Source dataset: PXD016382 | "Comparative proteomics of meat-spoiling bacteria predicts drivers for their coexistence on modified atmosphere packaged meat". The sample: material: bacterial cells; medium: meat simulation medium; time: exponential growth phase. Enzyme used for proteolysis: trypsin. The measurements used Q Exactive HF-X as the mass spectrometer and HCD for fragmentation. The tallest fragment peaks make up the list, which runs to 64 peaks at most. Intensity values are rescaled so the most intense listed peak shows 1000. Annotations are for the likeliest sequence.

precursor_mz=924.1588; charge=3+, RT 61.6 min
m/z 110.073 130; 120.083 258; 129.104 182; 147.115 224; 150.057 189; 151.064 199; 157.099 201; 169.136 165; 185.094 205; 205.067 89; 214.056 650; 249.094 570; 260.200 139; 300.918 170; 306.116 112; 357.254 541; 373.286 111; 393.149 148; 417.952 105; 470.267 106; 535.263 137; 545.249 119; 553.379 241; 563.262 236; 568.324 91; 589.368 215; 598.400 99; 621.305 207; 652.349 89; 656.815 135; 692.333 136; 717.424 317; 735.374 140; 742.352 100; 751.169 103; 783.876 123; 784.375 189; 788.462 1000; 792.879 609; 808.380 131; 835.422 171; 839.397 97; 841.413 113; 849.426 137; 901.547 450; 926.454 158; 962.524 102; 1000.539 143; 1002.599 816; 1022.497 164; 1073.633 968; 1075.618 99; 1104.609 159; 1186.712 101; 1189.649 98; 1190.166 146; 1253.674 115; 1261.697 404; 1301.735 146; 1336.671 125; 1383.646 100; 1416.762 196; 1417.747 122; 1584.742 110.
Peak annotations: 147.115 -> y1 +K, 260.200 -> y2 +L, 373.286 -> y3 +L, 589.368 -> y5 +SE, 717.424 -> y6 +Q, 788.462 -> y7 +A, 901.547 -> y8 +I, 1002.599 -> y9 +T, 1073.633 -> y10 +A, 1186.712 -> y11 +I, 1104.609 -> y21 2+, 1261.697 -> y25 2+, 249.094 -> b2 +TM(+15.99), 306.116 -> b3 +G, 393.149 -> b4 +S, 563.262 -> b6 +GI, 621.305 -> b13 2+, 1584.742 -> b16 +LDD, 792.879 -> b16 2+, 849.426 -> b17 2+ +I, 129.104 -> y1-H2O, 185.094 -> b2-CH4SO, 545.249 -> b6-H2O, 783.876 -> b16-H2O 2+, 926.454 -> b19-H2O 2+, 535.263 -> a6, 205.067 -> internal M(+15.99)G, 110.073 -> immonium H, 784.375 -> b16-H2O 2+ iso1
Shortlist:
- TM(+15.99)GSGITIAHAANLDDIATIAQSELLK [confident]
Mods: oxidation on M2 | Molecular formula: C118H200N32O42S | Theoretical neutral mass: 2769.4219 Da | Bond coverage: 15 of 26 | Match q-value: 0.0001 | Source protein: tRNA pseudouridine synthase B (truB, A0A9Q3XSH1) | Location: 206-232 | Taxon: Leuconostoc gasicomitatum | Observed mass: 2769.455 Da | Order taken from the database: T1-M2, G5-I6, T7-N13, L14-D16, S23-E24